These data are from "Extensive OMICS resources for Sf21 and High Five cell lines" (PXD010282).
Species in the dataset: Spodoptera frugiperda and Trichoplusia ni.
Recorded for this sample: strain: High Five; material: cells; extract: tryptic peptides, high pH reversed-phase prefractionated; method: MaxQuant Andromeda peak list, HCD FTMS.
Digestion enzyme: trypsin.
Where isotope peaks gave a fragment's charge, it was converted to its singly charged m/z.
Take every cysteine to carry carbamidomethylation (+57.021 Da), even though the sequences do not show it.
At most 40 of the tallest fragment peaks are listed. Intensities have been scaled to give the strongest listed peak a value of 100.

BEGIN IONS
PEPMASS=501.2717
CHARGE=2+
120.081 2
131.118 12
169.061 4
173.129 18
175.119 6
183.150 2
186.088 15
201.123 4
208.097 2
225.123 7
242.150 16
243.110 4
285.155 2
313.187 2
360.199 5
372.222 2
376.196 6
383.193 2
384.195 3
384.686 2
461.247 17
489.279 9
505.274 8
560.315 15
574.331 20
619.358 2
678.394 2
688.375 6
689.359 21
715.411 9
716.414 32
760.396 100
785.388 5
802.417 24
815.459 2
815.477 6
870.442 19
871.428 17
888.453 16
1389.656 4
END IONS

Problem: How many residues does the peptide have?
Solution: It contains 9 residues.

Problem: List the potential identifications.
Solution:
  IQADITGQR (confidence 99%)

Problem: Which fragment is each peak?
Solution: 760.396 y_7, 689.359 y_6, 574.331 y_5, 870.442 y_8-H2O, 871.428 y_8-NH3, 461.247 y_4, 242.150 b_2, 888.453 y_8, 186.088 GQ internal, 225.123 b_2-NH3, 175.119 y_1, 360.199 y_3, 313.187 b_3

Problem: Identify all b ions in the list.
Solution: b2 and b3.

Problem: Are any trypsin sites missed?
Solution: The peptide contains none.

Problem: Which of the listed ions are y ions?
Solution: y1, y3, y4, y5, y6, y7 and y8.

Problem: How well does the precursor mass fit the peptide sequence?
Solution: The error is -1.3 ppm, given a calculated m/z of 501.2724.